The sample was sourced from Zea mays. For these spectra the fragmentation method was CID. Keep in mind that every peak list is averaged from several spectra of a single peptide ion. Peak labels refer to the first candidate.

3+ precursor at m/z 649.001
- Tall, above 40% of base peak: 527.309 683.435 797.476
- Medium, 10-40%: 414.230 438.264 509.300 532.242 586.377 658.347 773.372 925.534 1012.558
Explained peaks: 414.230 b4 | 438.264 int(PLNI) | 509.300 b5-H2O | 527.309 b5 | 586.377 y5 | 658.347 b6 | 683.435 y6 | 773.372 b7 | 797.476 y7 | 925.534 y8 | 1012.558 y9
Sequence: IQTAIMDC(+57.02)SQNPLNIVK [very high, 99%]
Modified residues: carbamidomethylation on C8; Formula: C82H141N23O27S2; Monoisotopic mass: 1943.9809 Da; Intensity explained: 94%; Bonds covered: 9 of 16; Order not shown by the fragments: I1-A4, L13-K17